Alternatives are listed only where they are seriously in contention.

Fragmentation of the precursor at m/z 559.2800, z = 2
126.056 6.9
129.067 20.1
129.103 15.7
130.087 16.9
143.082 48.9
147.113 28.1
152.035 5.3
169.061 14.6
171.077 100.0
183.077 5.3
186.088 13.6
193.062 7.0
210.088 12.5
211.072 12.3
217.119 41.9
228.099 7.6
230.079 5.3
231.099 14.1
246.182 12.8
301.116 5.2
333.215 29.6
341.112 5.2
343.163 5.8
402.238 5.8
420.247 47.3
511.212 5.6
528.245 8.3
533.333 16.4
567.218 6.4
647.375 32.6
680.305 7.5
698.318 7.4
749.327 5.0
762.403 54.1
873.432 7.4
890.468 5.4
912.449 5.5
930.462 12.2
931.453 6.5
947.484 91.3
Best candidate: [Acetyl]-QGQDNLSSVK
Match probability: 0.99
Competing matches: none
Modified residues: acetylation on the N-terminus | Monoisotopic mass: 1116.5411 Da | Precursor error: +3.9 ppm | Order taken from the database: none
Peak identities: y1-H2O 129.103; y1-NH3 130.087; a1 143.082; y1 147.113; b1 171.077; internal GQ 186.088; b2-H2O 210.088; b2-NH3 211.072; b2 228.099; internal DN 230.079; y2 246.182; internal GQD 301.116; y3 333.215; internal DNL 343.163; y4-H2O 402.238; y4 420.247; y5 533.333; b5-H2O 567.218; y6 647.375; b6-H2O 680.305; b6 698.318; y7 762.403; y8-NH3 873.432; y8 890.468; y9-NH3 930.462; y9 947.484

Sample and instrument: organism=Homo sapiens. The digest was prepared with trypsin. Fragmentation mode: HCD.